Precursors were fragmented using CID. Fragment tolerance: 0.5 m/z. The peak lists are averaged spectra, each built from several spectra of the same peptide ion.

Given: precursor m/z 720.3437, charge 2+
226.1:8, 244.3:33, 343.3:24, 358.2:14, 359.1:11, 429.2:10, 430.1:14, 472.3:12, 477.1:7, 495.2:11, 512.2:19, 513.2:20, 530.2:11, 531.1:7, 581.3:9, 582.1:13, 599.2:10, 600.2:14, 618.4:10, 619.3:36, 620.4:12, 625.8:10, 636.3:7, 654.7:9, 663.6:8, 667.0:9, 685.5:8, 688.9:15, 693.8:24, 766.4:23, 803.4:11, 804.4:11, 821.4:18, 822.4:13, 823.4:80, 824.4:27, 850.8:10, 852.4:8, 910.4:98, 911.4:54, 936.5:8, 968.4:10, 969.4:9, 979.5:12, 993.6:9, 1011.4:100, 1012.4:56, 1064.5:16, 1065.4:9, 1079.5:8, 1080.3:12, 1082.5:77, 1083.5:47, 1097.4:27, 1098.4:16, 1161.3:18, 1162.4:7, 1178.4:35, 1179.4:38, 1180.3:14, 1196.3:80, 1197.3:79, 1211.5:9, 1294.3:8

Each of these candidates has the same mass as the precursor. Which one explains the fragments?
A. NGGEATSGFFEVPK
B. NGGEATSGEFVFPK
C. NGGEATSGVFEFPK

A = NGGEATSGFFEVPK. The b and y ion matches total 18 for A, 13 for B and 13 for C.

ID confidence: secure
Explained peaks:
244.3	y2
343.3	y3
472.3	y4
619.3	y5
766.4	y6
823.4	y7
910.4	y8
1011.4	y9
1082.5	y10
1211.5	y11
663.6	y13^2
358.2	b4
429.2	b5
530.2	b6
821.4	b9
968.4	b10
1097.4	b11
226.1	y2-18
1064.5	y10-18
512.2	b6-18
513.2	b6-17
599.2	b7-18
600.2	b7-17
1079.5	b11-18
1080.3	b11-17
1178.4	b12-18
620.4	y5 13C
824.4	y7 13C
911.4	y8 13C
1012.4	y9 13C
1065.4	y10-18 13C
1083.5	y10 13C
1098.4	b11 13C